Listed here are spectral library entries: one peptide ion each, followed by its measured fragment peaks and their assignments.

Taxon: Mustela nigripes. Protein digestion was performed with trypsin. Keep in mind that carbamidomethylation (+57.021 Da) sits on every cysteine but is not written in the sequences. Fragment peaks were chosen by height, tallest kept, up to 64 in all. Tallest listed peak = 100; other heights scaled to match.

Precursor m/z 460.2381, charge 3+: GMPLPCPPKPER
173.1286 5
175.1191 41 y1
180.1133 4
183.1498 49
185.1654 5
187.1445 58
197.1289 6
203.0670 6
211.1447 15
215.1387 20
226.1556 5
230.0964 29
242.1874 4
243.1349 6
258.0927 40
258.1452 5
260.0883 6
271.1795 4
283.1444 3
312.2449 3
313.6849 8 y5++
323.2088 6 internal PPK
330.1449 4
336.1589 3
344.1803 4
345.2253 44
353.2168 5
362.2123 51 y6++
401.2146 10 y3
423.2301 4
433.2202 4 y7-H2O++
434.2534 11
441.2432 4
442.2334 17
443.2284 27
450.7437 7
451.7440 7
490.7535 44 y8++
517.2946 7
522.2828 4
547.3030 10
562.2642 4
565.8031 11
572.3134 24
581.3232 6
581.8165 5
618.3408 4
626.3646 19 y5
634.3322 6
662.3635 19
663.3860 7
703.3994 4
710.2704 5
723.4158 100 y6
791.4091 28
822.3755 5
883.4451 13 y7
919.5048 9
980.4968 31 y8
1253.2269 4
Probability: 99%

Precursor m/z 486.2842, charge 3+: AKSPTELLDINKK
171.1124 26
173.1292 7
175.1189 26
183.1125 8 b2-NH3
185.0926 8
199.1082 13
199.1808 14
200.1394 8 b2
201.1238 9
215.1387 5
217.1339 18
219.1140 5
221.1286 46
226.1201 9
229.1208 5
243.1442 10
245.1304 8
249.1244 9
258.1498 5
262.1508 9
274.1882 4
275.2081 7 y2
287.1718 5 b3
319.1981 6
321.1573 5
338.1833 6
372.2291 4 y3-NH3
373.2106 12
388.2185 5
389.2486 12 y3
397.1754 6
403.2299 8
415.1817 6 internal SPTE
436.1945 31
460.2426 10
461.2460 10
468.8691 9
470.8607 6
480.3120 6
488.8738 9
498.2100 24
502.3319 11 y4
510.2529 4
532.2900 5
571.2738 4
585.8413 9 y10++
598.8894 5
614.3162 11 b6
616.3755 5
617.3596 34 y5
627.2542 54
629.3574 5 y11++
629.8562 6 y11++ M+1
722.3400 11
723.3418 27
730.4486 24 y6
746.4106 6
757.3066 5
774.3221 100
843.5365 11 y7
844.5511 5
871.3887 20
872.3794 13
1073.6226 6 y9
Probability: 99%

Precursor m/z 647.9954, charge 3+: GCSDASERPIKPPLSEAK
172.0724 12
175.1195 9
184.0069 5
190.0648 14 a2
200.1399 8 y2-H2O
201.0338 18
203.0673 5
214.0823 9
218.0606 20 b2
218.1506 14 y2
221.0772 14
228.1351 8
245.1262 6
262.1517 100
315.1670 5
316.1523 5
319.1989 26
327.1480 6
340.1627 5
341.1613 5
344.1575 5
371.2154 17 y7++
387.1996 5
397.1836 14
398.1869 14
410.2410 5
416.1965 7
421.1936 6
431.2292 5
434.2250 7 y4
481.2211 8
498.2355 5
499.2351 14
517.2426 9
524.2661 5
525.2682 5
595.3093 5 internal PPLSEA
612.3129 10
613.3076 7
629.3151 7
630.3193 41
644.3663 13 y6
658.3485 6
683.4034 6
711.4313 5
726.4153 14 y13++
741.4144 43 y7
754.3929 5
754.8969 6
761.9370 20 y14++
762.4379 21 y14++ M+1
775.9070 5
782.4551 5
789.9124 6
819.4474 17 y15++
853.9479 5
854.4543 8 y16-NH3++
862.9647 69 y16++
869.5134 4 y8
984.5048 18
1057.5277 5
1105.5017 5
1195.5782 27
1201.5642 7 b11
Probability: 99%

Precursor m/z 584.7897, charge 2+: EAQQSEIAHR
173.0932 6 a2
175.1190 13 y1
181.1351 4
183.0777 6 b2-H2O
195.0886 4
197.1653 43
200.1051 5
209.1031 5
210.1616 6
212.1039 3
226.1555 14
228.1724 5
240.1000 6
244.1659 100
248.1618 4
270.1466 3
275.2090 4
311.1370 9 b3-H2O
312.1793 7 y2
313.2603 16
319.1990 5
323.2432 18
324.2345 5
327.1700 4
341.2550 85
344.1937 4
357.2501 38
358.1449 3
383.2145 12 y3
396.1897 4
411.7188 4 y7-H2O++
456.3216 7
467.7287 4
471.2596 3
475.7482 5 y8-H2O++
476.2408 8 y8-NH3++
487.2025 7
496.3021 7 y4
497.2186 5
513.2827 7
525.2235 4
556.3492 10
566.4070 5
616.2433 6
624.3224 6
625.3356 11 y5
631.8242 8
633.2620 9
641.3411 6
675.3506 7
712.3765 25 y6
718.8661 4
744.2966 9
747.3776 4
756.3696 6
776.3826 4
823.4189 8 y7-NH3
825.3931 3
840.4303 17 y7
841.4453 6
843.3980 15
968.5016 4 y8
1006.4712 5
1007.4678 6
Probability: 99%

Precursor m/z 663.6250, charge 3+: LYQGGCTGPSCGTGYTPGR
175.1193 34 y1
175.1460 11
186.1250 12
197.8430 10
232.1658 21
242.1142 10 internal GPS
244.0951 12
244.1285 15
248.0691 17 internal SC
249.1593 46 a2
277.1545 17 b2
292.1266 11 internal YQ
312.1668 28 y3-NH3
319.1983 13
329.1933 86 y3
405.2133 10 b3
430.2388 58 y4
455.2061 13
476.2184 10
501.5688 10
521.2524 11
537.7672 11
567.7529 12 y11-H2O++
575.3162 12
583.2979 17
590.7746 12
593.3033 33 y5
596.2670 17 y12-H2O++
612.7797 23
646.3067 22
647.2997 11
650.3239 100 y6
654.3286 16
655.3033 13
684.3239 14
691.2805 12
713.2114 12
741.8246 15
751.3699 32 y7
755.3544 14
790.3907 19 y8-H2O
791.3933 20
808.3914 69 y8
873.4724 13
926.4830 11
946.9867 58
950.4224 17 y9-H2O
968.4334 45 y9
1037.4574 14 y10-H2O
1038.4752 12
1055.4659 23 y10
1078.8513 13
1134.5131 15 y11-H2O
1135.5018 16 y11-NH3
1137.5175 13
1152.5203 14 y11
1191.5054 15 y12-H2O
1201.6028 16
1224.5682 19
Probability: 99%